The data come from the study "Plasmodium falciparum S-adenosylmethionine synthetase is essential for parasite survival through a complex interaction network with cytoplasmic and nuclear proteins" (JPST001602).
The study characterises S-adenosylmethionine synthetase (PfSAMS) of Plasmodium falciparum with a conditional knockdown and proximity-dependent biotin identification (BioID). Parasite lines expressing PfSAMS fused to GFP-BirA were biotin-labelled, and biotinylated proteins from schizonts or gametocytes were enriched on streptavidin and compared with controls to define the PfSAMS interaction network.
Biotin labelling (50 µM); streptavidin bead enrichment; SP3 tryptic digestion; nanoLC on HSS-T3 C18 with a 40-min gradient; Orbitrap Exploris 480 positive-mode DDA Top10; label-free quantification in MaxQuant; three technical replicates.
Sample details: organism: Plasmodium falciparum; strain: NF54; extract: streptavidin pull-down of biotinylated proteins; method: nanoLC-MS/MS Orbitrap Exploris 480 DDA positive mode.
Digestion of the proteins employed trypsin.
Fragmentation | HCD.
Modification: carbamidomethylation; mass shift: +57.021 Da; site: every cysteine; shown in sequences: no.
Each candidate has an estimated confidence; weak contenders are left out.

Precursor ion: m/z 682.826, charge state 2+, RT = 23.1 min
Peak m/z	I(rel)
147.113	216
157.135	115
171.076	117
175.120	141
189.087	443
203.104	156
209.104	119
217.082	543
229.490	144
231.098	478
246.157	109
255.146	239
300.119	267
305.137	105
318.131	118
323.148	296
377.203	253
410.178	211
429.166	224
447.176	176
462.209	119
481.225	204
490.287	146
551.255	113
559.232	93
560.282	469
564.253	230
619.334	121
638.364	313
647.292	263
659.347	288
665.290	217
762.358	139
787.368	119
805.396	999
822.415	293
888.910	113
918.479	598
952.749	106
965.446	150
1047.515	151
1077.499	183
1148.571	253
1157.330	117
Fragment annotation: 147.113 y1, 189.087 a2, 203.104 int. ET-CO, 217.082 b2, 231.098 int. ET, 300.119 b3-H2O, 318.131 b3, 377.203 y3, 429.166 b4-H2O, 447.176 b4, 490.287 y4, 619.334 y5, 805.396 y7, 918.479 y8, 1047.515 y9, 1148.571 y10
Sequence: SETEIGEELTEK
How sure: confident, 99%
Elemental formula: C56H93N13O26; Intensity explained: 50%